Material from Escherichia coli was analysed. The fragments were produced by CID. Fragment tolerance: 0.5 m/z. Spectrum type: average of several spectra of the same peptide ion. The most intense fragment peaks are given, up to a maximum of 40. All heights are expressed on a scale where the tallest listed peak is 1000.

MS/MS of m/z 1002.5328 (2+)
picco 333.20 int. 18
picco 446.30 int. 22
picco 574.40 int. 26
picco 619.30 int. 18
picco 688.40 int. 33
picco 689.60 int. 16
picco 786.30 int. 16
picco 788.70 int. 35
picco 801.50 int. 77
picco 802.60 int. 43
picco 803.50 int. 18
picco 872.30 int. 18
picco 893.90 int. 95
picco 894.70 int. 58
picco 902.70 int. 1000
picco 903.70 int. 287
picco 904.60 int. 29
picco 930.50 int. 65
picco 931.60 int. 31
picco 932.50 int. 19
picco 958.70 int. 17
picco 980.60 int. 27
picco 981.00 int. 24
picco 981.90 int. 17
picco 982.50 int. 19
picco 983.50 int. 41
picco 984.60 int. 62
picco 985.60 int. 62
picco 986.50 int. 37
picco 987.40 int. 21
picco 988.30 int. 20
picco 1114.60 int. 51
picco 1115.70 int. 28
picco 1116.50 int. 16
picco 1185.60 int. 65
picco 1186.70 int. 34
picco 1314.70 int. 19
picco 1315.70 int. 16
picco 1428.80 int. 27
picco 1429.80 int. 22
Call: TVPMFNEALAELNKIASR
Match confidence: 99%
Close rivals: nothing close
Calculated monoisotopic mass: 2003.0510 Da; Backbone bonds with an ion: 10 of 17; Species: Escherichia coli; Order taken from the database: T1-V2, P3-M4, N6-A8, L9-A10, A16-R18
Peak annotations:
picco 333.20 int. 18 "y3"
picco 446.30 int. 22 "y4"
picco 574.40 int. 26 "y5"
picco 619.30 int. 18 "unassigned"
picco 688.40 int. 33 "y6"
picco 689.60 int. 16 "y6 13C"
picco 786.30 int. 16 "unassigned"
picco 788.70 int. 35 "y14^2"
picco 801.50 int. 77 "y7"
picco 802.60 int. 43 "y7 13C"
picco 803.50 int. 18 "unassigned"
picco 872.30 int. 18 "unassigned"
picco 893.90 int. 95 "y16-H2O^2 or y16-NH3^2"
picco 894.70 int. 58 "unassigned"
picco 902.70 int. 1000 "y16^2"
picco 903.70 int. 287 "unassigned"
picco 904.60 int. 29 "unassigned"
picco 930.50 int. 65 "y8"
picco 931.60 int. 31 "y8 13C"
picco 932.50 int. 19 "unassigned"
picco 958.70 int. 17 "unassigned"
picco 980.60 int. 27 "unassigned"
picco 981.00 int. 24 "unassigned"
picco 981.90 int. 17 "unassigned"
picco 982.50 int. 19 "unassigned"
picco 983.50 int. 41 "y9-H2O"
picco 984.60 int. 62 "y9-NH3"
picco 985.60 int. 62 "b9-H2O"
picco 986.50 int. 37 "unassigned"
picco 987.40 int. 21 "unassigned"
picco 988.30 int. 20 "unassigned"
picco 1114.60 int. 51 "y10"
picco 1115.70 int. 28 "y10 13C"
picco 1116.50 int. 16 "unassigned"
picco 1185.60 int. 65 "unassigned"
picco 1186.70 int. 34 "unassigned"
picco 1314.70 int. 19 "unassigned"
picco 1315.70 int. 16 "unassigned"
picco 1428.80 int. 27 "y13"
picco 1429.80 int. 22 "y13 13C"